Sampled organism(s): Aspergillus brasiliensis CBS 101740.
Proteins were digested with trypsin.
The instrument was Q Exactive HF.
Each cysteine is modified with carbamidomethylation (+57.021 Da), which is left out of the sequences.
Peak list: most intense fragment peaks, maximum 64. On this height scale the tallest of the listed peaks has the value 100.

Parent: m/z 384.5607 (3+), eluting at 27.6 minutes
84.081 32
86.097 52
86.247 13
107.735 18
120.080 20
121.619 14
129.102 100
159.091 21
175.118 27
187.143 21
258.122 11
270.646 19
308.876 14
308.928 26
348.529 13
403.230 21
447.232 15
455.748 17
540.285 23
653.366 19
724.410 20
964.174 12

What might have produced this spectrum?
LKWAIHVER
How sure: 99%

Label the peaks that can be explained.
175.12 -> y1 +R; 403.23 -> y3 +VE; 540.29 -> y4 +H; 270.65 -> y4 2+; 653.37 -> y5 +I; 724.41 -> y6 +A; 455.75 -> y7 2+ +W; 447.23 -> y7-NH3 2+; 258.12 -> internal WA; 84.08 -> Imm-K-NH3; 86.10 -> Imm-L/I; 159.09 -> Imm-W

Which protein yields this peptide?
Uncharacterized protein (ASPBRDRAFT_37390, A0A1L9V2Y9), residues 20 to 28.

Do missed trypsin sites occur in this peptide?
1, namely after K2.

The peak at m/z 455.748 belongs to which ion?
m/z 455.748 is assigned as y7 2+, that is, the last 7 residues (WAIHVER), charge 2+.